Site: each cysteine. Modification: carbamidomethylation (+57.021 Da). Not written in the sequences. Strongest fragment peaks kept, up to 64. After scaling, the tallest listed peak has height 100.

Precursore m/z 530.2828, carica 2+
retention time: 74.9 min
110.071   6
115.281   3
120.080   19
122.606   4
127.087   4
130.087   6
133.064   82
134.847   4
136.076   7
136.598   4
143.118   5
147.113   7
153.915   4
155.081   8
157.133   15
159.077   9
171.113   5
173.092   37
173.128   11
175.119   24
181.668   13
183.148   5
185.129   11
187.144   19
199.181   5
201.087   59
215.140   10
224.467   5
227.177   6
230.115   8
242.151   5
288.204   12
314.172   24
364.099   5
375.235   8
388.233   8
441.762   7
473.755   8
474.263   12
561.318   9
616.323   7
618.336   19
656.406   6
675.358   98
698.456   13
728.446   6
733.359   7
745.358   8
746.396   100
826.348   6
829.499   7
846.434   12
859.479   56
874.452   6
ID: AELAGGWSIR
Posterior probability: 0.99
Molecular formula: C47H74N14O14
Mass error: +0.1 ppm
Bond coverage: 8 of 9
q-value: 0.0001
Neutral mass: 1058.551 Da
Stretches of unproven order: A1-E2
Fragment annotation: 157.133 internal LA-CO, 173.092 a2, 175.119 y1, 185.129 internal LA, 201.087 b2, 242.151 internal LAG, 288.204 y2, 314.172 b3, 375.235 y3, 561.318 y4, 618.336 y5, 675.358 y6, 746.396 y7, 859.479 y8

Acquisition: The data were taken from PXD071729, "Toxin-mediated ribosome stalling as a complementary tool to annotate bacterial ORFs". The sample is from Mycobacterium tuberculosis H37Rv. Cleaved with trypsin. Spectra were acquired on Orbitrap Eclipse.